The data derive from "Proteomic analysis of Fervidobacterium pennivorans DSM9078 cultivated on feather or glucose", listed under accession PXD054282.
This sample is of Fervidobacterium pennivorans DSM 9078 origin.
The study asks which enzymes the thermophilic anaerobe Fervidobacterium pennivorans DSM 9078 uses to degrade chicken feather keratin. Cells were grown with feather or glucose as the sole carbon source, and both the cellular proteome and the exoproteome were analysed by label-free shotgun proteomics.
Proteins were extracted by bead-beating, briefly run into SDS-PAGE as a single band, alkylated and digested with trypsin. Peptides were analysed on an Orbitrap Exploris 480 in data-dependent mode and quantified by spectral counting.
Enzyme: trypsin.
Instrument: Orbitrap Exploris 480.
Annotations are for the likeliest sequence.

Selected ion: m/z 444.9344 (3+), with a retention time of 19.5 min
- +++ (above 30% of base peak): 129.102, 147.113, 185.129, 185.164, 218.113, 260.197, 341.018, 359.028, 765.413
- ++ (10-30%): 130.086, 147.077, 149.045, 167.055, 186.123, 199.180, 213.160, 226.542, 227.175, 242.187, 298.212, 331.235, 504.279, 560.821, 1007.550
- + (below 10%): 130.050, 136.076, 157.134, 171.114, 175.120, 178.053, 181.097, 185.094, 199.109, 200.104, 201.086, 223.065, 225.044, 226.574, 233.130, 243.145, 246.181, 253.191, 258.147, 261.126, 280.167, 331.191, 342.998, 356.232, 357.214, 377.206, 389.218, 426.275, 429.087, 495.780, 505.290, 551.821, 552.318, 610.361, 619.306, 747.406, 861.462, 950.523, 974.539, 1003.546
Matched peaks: y1 +K 147.113, y3 +TE 377.206, y6 +PYK 765.413, y8 +GK 950.523, y9 +G 1007.550, y9++ 504.279, y10++ +I 560.821, b2 +IV 213.160, y1-H2O 129.102, y1-NH3 130.086, y2-H2O 258.147, y6-H2O 747.406, y10-H2O++ 551.821, a2 185.164, internal GGK 243.145, internal KPY 389.218, internal PYKTE 619.306, immonium Y 136.076, y10-H2O++ iso1 552.318
Proposed peptide: IVIGGKPYKTEK
Confidence: 99%
Other possibilities: none
Modifications: none
Monoisotopic mass: 1331.7813 Da
Mass error: +0.1 ppm
Explained intensity: 39%
Bonds covered: 6 of 11
Protein match: L-glutamate gamma-semialdehyde dehydrogenase (Ferpe_1995, H9UEV0)
Observed mass: 1331.781 Da
Specificity: one end was not made by the enzyme
Residues the ladder does not order: I1-V2, G5-K6, P7-K9, T10-E11